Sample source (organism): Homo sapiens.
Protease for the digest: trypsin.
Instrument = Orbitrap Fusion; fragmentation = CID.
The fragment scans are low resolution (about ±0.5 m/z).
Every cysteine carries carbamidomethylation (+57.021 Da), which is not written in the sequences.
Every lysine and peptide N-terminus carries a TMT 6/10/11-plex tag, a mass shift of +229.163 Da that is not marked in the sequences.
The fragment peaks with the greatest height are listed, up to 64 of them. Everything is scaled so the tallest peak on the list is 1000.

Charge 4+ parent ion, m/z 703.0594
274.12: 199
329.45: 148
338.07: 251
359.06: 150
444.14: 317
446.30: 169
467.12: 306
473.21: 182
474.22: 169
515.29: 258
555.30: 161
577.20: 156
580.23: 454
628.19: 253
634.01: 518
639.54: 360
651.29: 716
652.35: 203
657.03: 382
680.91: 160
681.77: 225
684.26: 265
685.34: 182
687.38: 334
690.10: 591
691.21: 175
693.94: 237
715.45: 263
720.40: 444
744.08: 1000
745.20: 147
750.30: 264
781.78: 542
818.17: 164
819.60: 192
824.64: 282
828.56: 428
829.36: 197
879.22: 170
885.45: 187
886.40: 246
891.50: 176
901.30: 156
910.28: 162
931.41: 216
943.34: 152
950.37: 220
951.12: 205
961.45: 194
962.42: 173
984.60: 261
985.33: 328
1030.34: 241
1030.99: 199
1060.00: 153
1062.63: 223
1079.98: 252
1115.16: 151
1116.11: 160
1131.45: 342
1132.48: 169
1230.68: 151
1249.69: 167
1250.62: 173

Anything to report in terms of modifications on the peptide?
Nope.

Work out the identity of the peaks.
y2 +YR: 338.07
y3 +E: 467.12
y4 +L: 580.23
y5 +A: 651.29
y6 +V: 750.30
y7 +C: 910.28
y9²⁺ +NE: 577.20
y14²⁺: 886.40
y17²⁺ +AEF: 1060.00
b12²⁺: 828.56
b14²⁺ +NE: 950.37
b15²⁺ +C: 1030.34
b16²⁺ +V: 1079.98
y5 M+1: 652.35

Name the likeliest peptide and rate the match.
ACTEAEFACHSYNECVALEYR (high, 99%)

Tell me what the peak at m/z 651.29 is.
m/z 651.29 is due to y5, that is, the last 5 residues (ALEYR), charge 1+.

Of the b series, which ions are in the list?
b12, b14, b15 and b16.

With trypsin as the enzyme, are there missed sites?
No site was missed.

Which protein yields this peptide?
Basement membrane-specific heparan sulfate proteoglycan core protein (HSPG2, P98160), residues 198 to 218.